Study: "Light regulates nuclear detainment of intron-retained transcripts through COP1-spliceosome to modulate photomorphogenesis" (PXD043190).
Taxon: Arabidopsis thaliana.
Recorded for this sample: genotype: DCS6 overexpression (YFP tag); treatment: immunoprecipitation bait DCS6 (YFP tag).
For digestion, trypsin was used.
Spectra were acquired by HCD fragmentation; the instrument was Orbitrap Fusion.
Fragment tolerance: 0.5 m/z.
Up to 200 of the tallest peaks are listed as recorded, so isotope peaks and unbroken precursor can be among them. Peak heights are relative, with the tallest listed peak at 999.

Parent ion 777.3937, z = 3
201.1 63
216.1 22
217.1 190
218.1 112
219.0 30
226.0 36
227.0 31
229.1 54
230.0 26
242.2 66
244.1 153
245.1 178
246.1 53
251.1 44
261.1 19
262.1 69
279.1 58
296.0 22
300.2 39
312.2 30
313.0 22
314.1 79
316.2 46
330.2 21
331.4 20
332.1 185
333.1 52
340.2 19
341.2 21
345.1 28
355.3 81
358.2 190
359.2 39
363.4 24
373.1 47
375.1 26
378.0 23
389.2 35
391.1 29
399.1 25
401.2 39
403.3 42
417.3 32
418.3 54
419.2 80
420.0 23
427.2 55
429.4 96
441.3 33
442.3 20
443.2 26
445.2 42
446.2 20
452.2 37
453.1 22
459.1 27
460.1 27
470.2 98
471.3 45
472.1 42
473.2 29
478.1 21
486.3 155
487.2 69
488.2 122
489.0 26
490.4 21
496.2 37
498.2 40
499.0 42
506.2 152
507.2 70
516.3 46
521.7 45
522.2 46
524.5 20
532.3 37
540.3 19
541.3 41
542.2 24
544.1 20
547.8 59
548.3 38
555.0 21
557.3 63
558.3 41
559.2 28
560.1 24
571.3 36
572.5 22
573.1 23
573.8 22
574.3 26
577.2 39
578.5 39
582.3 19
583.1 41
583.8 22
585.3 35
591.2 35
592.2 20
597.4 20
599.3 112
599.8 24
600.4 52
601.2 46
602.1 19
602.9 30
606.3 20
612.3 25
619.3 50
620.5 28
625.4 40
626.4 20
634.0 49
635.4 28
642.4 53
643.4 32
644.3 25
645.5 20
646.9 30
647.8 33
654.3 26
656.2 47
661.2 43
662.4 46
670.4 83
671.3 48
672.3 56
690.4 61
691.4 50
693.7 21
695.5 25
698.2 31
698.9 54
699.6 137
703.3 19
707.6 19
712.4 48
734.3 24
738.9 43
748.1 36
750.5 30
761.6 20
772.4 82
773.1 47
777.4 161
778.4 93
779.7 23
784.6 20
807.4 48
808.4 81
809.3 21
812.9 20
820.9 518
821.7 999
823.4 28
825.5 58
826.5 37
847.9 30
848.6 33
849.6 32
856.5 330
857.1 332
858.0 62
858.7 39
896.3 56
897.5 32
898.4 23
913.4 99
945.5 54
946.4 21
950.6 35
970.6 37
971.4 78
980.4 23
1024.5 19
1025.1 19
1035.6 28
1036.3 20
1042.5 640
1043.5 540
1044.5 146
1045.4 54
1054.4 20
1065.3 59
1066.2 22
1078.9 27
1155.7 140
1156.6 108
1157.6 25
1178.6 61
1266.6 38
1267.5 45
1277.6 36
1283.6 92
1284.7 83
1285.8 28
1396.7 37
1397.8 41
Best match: SSSEDIAPFLQLPHFNESIAK - 99%
PTMs: none
Formula: C105H160N26O34
Monoisotopic mass: 2329.1590 Da
Mass error: +0.1 ppm
Matched intensity: 28%
Backbone bonds with an ion: 12 of 20
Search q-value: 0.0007
Neutral mass: 2329.159 Da
Peak labels: b3-H2O = 244.1, b3 = 262.1, b4 = 391.1, y4 = 418.3, b5-H2O = 488.2, b5-H2O iso1 = 489.0, b5 = 506.2, b6 = 619.3, y13 2+ = 772.4, y7 = 808.4, y7 iso1 = 809.3, y14 2+ = 820.9, y15 2+ = 856.5, y16 2+ = 913.4, y8 = 945.5, y8 iso1 = 946.4, y9 = 1042.5, y9 iso1 = 1043.5, y10 = 1155.7, y10 iso1 = 1156.6, y11 = 1283.6, y11 iso1 = 1284.7